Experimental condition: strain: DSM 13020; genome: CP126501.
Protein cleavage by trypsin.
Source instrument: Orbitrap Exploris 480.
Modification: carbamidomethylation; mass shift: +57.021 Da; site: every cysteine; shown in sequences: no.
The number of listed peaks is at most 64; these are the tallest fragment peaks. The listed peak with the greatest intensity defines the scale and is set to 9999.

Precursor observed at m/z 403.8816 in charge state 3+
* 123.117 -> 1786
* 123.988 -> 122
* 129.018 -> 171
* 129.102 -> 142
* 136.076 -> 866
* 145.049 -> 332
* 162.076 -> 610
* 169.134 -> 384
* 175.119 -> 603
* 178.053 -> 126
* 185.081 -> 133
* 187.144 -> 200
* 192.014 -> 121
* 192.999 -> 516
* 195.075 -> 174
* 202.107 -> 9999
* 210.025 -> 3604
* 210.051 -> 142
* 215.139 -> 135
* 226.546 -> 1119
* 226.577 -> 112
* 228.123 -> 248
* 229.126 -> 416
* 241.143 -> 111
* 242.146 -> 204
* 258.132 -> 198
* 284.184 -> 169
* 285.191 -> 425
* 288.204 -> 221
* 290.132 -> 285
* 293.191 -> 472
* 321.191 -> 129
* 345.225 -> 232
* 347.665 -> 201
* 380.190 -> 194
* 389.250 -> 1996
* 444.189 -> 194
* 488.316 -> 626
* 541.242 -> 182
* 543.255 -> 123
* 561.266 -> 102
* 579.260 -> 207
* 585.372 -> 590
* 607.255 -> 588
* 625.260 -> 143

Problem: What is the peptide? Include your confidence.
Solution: EM[+15.9949]KGYPVTIR (99%)

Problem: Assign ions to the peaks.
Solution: 175.119 = y1 | 288.204 = y2 | 389.250 = y3 | 488.316 = y4 | 585.372 = y5 | 293.191 = y5++ | 625.260 = b5 | 284.184 = y5-H2O++ | 444.189 = b4-H2O | 561.266 = b5-CH4SO | 607.255 = b5-H2O | 136.076 = imm(Y)

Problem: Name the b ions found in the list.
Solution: b5.

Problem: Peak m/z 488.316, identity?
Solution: Identity of m/z 488.316: y4 - the last 4 residues (VTIR), charge 1+.

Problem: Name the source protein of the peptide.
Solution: Pyruvate, phosphate dikinase (SAMN02745226_00613, A0A1M7S7Q3), residues 614 to 623.